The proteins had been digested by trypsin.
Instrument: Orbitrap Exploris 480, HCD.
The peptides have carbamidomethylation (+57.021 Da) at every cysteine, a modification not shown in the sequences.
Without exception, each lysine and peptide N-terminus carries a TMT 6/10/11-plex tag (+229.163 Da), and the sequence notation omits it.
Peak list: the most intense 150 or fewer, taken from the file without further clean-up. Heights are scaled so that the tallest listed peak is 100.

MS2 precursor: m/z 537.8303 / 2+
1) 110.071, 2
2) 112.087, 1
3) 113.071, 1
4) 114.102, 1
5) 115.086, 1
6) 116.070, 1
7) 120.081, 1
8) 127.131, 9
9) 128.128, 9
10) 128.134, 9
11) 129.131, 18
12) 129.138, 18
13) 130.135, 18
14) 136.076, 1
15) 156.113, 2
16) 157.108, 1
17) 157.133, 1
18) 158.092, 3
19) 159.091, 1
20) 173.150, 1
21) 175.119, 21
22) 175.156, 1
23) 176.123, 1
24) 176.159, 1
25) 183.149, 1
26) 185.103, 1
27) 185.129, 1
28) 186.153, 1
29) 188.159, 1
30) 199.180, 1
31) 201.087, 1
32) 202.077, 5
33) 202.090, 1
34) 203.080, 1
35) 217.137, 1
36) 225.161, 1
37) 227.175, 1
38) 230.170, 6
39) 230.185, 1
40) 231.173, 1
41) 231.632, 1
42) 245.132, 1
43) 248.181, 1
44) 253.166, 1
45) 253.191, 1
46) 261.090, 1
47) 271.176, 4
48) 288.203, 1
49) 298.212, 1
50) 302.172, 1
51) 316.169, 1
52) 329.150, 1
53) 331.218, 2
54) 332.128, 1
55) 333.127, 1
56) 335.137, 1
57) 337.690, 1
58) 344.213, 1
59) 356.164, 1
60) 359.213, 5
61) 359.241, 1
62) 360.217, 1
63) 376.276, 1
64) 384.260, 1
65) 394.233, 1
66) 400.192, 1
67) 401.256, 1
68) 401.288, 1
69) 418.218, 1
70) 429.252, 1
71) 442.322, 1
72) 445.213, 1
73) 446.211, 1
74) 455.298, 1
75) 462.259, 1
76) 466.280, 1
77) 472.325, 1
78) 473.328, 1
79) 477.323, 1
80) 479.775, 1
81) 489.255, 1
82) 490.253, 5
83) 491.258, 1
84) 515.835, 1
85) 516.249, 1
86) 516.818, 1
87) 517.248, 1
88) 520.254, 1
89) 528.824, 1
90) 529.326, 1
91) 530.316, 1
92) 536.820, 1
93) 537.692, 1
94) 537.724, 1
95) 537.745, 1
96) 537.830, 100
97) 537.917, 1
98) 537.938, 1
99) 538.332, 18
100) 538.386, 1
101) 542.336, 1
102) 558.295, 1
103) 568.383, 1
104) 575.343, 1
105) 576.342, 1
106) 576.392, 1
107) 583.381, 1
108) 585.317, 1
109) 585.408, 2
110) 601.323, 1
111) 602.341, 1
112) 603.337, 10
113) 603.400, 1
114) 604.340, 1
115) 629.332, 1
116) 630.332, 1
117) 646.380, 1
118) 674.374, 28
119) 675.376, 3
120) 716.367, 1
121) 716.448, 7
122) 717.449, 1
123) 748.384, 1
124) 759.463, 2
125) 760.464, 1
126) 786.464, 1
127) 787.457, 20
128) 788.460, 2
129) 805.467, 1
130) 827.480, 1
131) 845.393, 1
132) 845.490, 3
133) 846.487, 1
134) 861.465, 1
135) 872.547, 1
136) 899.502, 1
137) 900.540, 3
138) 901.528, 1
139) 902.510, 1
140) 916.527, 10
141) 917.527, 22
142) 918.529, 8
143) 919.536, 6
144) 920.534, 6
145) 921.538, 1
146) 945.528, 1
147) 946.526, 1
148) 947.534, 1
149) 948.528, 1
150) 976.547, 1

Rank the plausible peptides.
EMLALIR [0.95]; EMLALLR [0.05]
Leucine and isoleucine cannot be told apart here.

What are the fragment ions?
112.087 [imm(R-NH3)], 127.131 [reporter], 128.128 [reporter], 128.134 [reporter], 129.131 [reporter], 129.138 [reporter], 130.135 [reporter], 157.108 [y1-H2O], 157.133 [internal LA-CO], 158.092 [y1-NH3], 175.119 [y1], 176.123 [y1 13C], 185.129 [internal LA], 199.180 [internal LI-CO], 217.137 [internal ML-CO], 227.175 [internal LI], 230.170 [intact tag], 231.173 [intact tag 13C], 245.132 [internal ML], 271.176 [y2-NH3], 288.203 [y2], 298.212 [internal LAL], 316.169 [internal MLA], 331.218 [a1], 359.213 [b1], 360.217 [b1 13C], 384.260 [y3-NH3], 401.288 [y3], 429.252 [internal MLAL], 455.298 [y4-NH3], 462.259 [a2], 472.325 [y4], 473.328 [y4 13C], 490.253 [b2], 491.258 [b2 13C], 528.824 [p-H2O++], 529.326 [p-H2O++ 13C], 537.830 [p++], 538.332 [p++ 13C], 568.383 [y5-NH3], 575.343 [a3], 576.342 [a3 13C], 585.408 [y5], 603.337 [b3], 604.340 [b3 13C], 646.380 [a4], 674.374 [b4], 675.376 [b4 13C], 716.448 [y6], 717.449 [y6 13C], 759.463 [a5], 760.464 [a5 13C], 787.457 [b5], 788.460 [b5 13C], 872.547 [a6], 900.540 [b6]

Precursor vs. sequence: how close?
The deviation from the calculated m/z of 537.8308 is -0.9 ppm.

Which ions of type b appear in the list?
b1, b2, b3, b4, b5 and b6.